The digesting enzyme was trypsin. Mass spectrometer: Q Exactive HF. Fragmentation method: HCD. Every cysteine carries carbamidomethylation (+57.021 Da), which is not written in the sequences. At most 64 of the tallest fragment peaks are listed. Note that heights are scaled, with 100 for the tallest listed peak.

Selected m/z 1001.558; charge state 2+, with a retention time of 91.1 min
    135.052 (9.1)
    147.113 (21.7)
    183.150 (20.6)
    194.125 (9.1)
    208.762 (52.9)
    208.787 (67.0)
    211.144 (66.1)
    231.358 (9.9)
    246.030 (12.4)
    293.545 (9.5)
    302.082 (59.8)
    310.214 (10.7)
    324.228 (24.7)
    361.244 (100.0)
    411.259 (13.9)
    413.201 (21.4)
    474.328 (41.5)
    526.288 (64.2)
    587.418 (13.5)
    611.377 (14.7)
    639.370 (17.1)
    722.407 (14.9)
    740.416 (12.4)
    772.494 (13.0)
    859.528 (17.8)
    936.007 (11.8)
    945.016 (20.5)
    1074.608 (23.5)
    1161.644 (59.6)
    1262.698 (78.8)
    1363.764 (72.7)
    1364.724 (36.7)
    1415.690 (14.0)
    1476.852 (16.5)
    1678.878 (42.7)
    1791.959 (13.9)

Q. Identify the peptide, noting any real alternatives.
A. IPLSDLTTSSQSGQIITLK
Confidence: 99%

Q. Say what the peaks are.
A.
- 147.113: y1
- 183.150: a2
- 211.144: b2
- 324.228: b3
- 361.244: y3
- 411.259: b4
- 413.201: internal PLSD
- 474.328: y4
- 526.288: b5
- 587.418: y5
- 611.377: a6
- 639.370: b6
- 722.407: b7-H2O
- 740.416: b7
- 772.494: y7
- 859.528: y8
- 936.007: y18-H2O 2+
- 945.016: y18 2+
- 1074.608: y10
- 1161.644: y11
- 1262.698: y12
- 1363.764: y13
- 1415.690: b14
- 1678.878: y16
- 1791.959: y17

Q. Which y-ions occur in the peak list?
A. y1, y3, y4, y5, y7, y8, y10, y11, y12, y13, y16, y17 and y18.

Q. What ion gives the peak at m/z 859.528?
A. Ion: y8. m/z: 859.528. Corresponds to the last 8 residues (SGQIITLK), charge 1+.